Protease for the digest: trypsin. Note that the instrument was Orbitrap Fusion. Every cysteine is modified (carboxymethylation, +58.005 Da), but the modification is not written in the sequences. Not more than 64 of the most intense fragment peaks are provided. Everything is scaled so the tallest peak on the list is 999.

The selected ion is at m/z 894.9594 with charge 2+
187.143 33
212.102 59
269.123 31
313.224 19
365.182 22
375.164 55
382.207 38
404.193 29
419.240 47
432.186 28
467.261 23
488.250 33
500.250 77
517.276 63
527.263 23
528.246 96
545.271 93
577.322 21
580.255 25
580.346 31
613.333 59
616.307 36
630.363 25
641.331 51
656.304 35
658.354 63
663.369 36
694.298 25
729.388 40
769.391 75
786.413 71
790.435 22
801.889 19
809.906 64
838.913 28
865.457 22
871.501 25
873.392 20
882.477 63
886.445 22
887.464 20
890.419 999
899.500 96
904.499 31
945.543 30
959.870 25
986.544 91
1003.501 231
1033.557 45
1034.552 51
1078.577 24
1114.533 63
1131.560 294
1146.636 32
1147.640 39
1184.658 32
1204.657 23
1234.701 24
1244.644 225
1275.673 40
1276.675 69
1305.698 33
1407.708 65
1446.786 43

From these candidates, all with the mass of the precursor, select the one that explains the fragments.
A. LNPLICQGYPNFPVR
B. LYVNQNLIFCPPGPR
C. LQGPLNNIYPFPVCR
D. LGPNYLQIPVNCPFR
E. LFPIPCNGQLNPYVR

D
Tally of matched b and y ions: 0 for A, 0 for B, 0 for C, 14 for D and 0 for E.

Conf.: 0.99
Fragment assignments:
- 890.419: y7
- 1131.560: y9
- 1003.501: y8
- 1244.644: y10
- 528.246: b5-NH3
- 899.500: b8
- 545.271: b5
- 769.391: b7-NH3
- 786.413: b7
- 1407.708: y11
- 809.906: y13^2+
- 517.276: a5
- 1114.533: y9-NH3
- 658.354: b6
- 882.477: b8-NH3
- 212.102: internal PN
- 375.164: internal PNY
- 641.331: b6-NH3
- 419.240: y3
- 729.388: internal PNYLQI
- 382.207: b4
- 616.307: internal PNYLQ
- 488.250: internal PNYL
- 269.123: internal GPN
- 432.186: internal GPNY
- 630.363: a6
- 694.298: y5
- 871.501: a8
- 580.255: y4
- 527.263: b5-H2O
- 886.445: precursor-NH3^2+
- 365.182: b4-NH3
- 873.392: y7-NH3
Probable co-eluting peptide: TLQGLEIELQSQLSTK, 2+, precursor 894.49. Ions: y6 663.369, y9 1033.557, y10 1146.636, y11 1275.673